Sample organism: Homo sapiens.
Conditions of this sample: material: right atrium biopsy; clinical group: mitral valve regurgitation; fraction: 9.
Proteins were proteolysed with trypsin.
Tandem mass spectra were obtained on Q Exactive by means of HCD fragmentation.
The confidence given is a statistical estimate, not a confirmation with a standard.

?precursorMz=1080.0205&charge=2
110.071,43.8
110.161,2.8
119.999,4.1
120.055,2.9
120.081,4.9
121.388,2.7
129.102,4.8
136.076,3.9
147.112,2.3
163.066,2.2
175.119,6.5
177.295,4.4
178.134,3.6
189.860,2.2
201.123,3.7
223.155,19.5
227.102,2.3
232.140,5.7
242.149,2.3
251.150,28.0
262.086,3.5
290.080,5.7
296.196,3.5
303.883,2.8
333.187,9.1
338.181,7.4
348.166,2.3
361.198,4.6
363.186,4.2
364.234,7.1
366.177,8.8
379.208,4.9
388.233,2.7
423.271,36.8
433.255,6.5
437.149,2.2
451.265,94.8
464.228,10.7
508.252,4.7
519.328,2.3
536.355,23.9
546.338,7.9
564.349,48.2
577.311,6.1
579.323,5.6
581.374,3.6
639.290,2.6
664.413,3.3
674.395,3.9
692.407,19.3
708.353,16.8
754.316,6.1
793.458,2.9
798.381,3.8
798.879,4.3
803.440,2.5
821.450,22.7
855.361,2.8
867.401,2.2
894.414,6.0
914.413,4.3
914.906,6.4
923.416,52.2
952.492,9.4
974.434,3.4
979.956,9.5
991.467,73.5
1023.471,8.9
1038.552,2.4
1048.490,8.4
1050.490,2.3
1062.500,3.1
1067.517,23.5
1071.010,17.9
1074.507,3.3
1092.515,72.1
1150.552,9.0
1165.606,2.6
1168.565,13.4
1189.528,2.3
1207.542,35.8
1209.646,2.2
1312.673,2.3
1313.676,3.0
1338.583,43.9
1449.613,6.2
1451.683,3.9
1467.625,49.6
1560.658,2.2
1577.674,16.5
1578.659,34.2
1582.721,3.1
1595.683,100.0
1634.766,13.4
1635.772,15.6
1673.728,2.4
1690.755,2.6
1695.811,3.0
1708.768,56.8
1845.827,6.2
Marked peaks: y1 +R (175.119), y2 +G (232.140), y3 +T (333.187), y4 +M (464.228), y5 +L (577.311), y6 +M (708.353), y8 +GE (894.414), y9 +P (991.467), y10 +T (1092.515), y11 +D (1207.542), y12 +M (1338.583), y13 +E (1467.625), y14 +Q (1595.683), y15 +I (1708.768), y16 +H (1845.827), y16(2+) (923.416), y17(2+) +I (979.956), y18(2+) +S (1023.471), b2 +IS (201.123), b4 +IH (451.265), b5 +I (564.349), b6 +Q (692.407), b7 +E (821.450), b8 +M (952.492), b9 +D (1067.517), b10 +T (1168.565), b13 +PGE (1451.683), b14 +M (1582.721), b15 +L (1695.811), y9-NH3 (974.434), y10-H2O (1074.507), y11-H2O (1189.528), y13-H2O (1449.613), y14-H2O (1577.674), y14-NH3 (1578.659), y15-H2O (1690.755), y16-H2O(2+) (914.413), y16-NH3(2+) (914.906), b3-H2O (296.196), b4-H2O (433.255), b5-H2O (546.338), b6-H2O (674.395), b7-H2O (803.440), b9-NH3 (1050.490), b10-H2O (1150.552), a4 (423.271), a5 (536.355), a6 (664.413), a7 (793.458), precursor-H2O(2+) (1071.010), int(IH-CO) (223.155), int(IQ) (242.149), int(IH) (251.150), int(SIH) (338.181), int(IHI) (364.234), int(HIQ) (379.208), int(HIQE) (508.252), immonium H (110.071)
Shortlist:
  ISIHIQEMDTPGEMLMTGR, very high, 99%
Intensity explained: 87%
Protein match: Myosin light chain kinase 3 (MYLK3, Q32MK0)
Protein positions: 335-353
Species: Homo sapiens
Precursor neutral mass: 2158.026 Da
Residues whose order the peaks leave open: G12-E13